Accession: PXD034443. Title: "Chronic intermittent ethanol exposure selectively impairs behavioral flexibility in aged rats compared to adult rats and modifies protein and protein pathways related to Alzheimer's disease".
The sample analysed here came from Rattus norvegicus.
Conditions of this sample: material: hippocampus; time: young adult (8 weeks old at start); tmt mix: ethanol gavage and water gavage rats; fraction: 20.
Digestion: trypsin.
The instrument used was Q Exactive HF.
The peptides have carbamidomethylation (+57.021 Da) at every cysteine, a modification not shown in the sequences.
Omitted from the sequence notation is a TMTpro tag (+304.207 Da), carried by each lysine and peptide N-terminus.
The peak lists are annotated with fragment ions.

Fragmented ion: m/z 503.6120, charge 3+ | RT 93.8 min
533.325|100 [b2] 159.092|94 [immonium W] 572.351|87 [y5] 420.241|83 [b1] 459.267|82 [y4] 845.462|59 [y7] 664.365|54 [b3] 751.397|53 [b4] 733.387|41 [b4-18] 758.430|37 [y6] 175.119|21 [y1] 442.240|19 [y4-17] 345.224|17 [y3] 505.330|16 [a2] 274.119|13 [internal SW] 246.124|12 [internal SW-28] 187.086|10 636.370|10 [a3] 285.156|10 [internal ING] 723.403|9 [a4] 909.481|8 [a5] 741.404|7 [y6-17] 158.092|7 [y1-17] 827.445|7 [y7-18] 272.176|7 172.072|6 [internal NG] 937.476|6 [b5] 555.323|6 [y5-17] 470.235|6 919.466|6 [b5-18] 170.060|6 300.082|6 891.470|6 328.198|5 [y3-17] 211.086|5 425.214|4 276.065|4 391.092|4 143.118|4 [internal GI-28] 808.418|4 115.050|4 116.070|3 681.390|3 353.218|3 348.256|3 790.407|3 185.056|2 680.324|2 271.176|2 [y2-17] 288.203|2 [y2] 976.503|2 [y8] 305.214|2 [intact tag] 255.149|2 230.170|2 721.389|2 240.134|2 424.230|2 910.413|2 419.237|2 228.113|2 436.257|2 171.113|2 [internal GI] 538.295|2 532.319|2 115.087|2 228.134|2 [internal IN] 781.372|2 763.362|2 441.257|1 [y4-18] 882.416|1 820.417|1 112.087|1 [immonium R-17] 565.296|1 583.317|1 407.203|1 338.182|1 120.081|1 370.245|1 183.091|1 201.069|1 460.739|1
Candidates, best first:
  DLMSWINGIR [99%]
Modifications: only the fixed ones
Calculated monoisotopic mass: 1507.8142 Da
Mass error: -0.0 ppm
Bonds covered: 9 of 9
Residues the ladder does not order: none